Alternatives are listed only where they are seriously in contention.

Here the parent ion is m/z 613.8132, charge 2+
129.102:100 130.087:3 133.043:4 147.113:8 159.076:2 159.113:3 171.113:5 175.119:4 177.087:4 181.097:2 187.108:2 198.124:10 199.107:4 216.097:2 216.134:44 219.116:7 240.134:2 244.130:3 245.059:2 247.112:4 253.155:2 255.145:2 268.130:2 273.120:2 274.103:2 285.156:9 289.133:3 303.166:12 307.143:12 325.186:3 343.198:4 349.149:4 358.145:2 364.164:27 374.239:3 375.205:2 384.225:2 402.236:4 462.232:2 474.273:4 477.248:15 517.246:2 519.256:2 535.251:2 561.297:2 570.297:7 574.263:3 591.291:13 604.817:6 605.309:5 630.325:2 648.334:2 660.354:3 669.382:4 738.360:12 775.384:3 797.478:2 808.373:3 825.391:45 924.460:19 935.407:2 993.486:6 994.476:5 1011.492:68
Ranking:
  SKSVSFNLGC[+57.0215]K | 99%
Molecular formula: C52H87N15O17S
Explained intensity: 83%
Bonds covered: 10 of 10
Observed mass: 1225.612 Da
Residues whose order the peaks leave open: none
Peak assignments:
129.102: y1-H2O
130.087: y1-NH3
133.043: imm. C(cam)
147.113: y1
159.113: int. SV-CO
171.113: int. LG
187.108: int. SV
198.124: b2-H2O
199.107: b2-NH3
216.134: b2
285.156: b3-H2O
289.133: y2-H2O
303.166: b3
307.143: y2
349.149: int. SFN
364.164: y3
374.239: a4
375.205: int. FNL
384.225: b4-H2O
402.236: b4
462.232: int. SFNL
477.248: y4
561.297: y10-H2O++
570.297: y10++
574.263: y5-NH3
591.291: y5
738.360: y6
808.373: y7-NH3
825.391: y7
924.460: y8
993.486: y9-H2O
1011.492: y9

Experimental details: The sample: run type: standard. The technique used to fragment the peptides was HCD. These are synthetic peptides, not a digest.